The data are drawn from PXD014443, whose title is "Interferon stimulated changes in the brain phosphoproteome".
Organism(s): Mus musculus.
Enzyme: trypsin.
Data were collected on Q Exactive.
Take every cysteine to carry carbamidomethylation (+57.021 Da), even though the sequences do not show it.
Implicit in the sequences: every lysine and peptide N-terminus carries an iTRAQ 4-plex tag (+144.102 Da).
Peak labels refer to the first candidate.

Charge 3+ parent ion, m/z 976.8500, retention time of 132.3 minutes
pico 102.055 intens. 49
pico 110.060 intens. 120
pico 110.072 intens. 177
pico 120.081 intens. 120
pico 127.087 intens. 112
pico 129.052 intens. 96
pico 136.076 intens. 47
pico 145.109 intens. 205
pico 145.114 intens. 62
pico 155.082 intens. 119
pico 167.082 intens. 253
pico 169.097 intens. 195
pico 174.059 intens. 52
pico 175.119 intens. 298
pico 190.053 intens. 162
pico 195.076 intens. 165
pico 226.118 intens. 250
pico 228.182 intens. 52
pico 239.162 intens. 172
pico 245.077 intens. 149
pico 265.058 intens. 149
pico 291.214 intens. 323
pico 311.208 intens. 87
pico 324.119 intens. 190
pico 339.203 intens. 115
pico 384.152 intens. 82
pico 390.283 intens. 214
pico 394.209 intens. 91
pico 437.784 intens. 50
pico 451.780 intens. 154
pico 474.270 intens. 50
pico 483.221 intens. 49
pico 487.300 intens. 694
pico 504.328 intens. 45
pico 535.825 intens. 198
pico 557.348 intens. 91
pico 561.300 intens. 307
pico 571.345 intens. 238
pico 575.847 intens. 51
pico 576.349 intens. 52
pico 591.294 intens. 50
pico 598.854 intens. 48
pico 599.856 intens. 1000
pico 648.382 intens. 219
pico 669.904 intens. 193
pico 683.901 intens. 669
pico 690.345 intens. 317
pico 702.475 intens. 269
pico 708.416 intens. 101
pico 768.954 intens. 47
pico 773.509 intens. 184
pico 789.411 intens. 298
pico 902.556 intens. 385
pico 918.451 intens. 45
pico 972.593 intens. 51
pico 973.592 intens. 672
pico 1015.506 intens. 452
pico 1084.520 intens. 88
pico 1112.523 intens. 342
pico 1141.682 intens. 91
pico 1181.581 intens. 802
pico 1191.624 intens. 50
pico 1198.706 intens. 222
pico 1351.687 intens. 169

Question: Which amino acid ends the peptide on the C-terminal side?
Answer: R, arginine.

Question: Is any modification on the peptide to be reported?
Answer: Yes, this peptide has phosphorylation on S17.

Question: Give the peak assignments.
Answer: 175.12 [y1], 474.27 [y4], 561.30 [y5], 690.35 [y6], 789.41 [y7], 918.45 [y8], 1015.51 [y9], 702.48 [b4], 773.51 [b5], 902.56 [b6], 451.78 [b6(2+)], 973.59 [b7], 487.30 [b7(2+)], 535.83 [b8(2+)], 1141.68 [b9], 571.35 [b9(2+)], 1198.71 [b10], 599.86 [b10(2+)], 648.38 [b11(2+)], 683.90 [b12(2+)], 768.95 [b14(2+)], 1084.52 [y10-H3PO4], 1181.58 [y11-H3PO4], 591.29 [y11-H3PO4(2+)], 1351.69 [y13-H3PO4], 127.09 [internal GP-CO], 155.08 [internal GP], 169.10 [internal AP], 226.12 [internal PAG], 265.06 [internal PS[Phospho]], 339.20 [internal GPAL], 394.21 [internal PAGPA], 102.06 [imm. E], 145.11 [intact tag]

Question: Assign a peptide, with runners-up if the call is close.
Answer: VSVKAEAPAGPALGLPS[Phospho]PEVESGLER
Probability: 0.99

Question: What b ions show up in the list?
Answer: b4, b5, b6, b7, b8, b9, b10, b11, b12 and b14.

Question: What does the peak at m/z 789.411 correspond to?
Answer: At m/z 789.411: y7, corresponding to the last 7 residues (VESGLER), charge 1+.

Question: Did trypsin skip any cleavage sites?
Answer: The peptide has 1, after K4.

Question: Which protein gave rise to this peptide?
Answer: Nuclear cap-binding protein subunit 3 (Ncbp3, Q8BZR9), residues 9 to 34.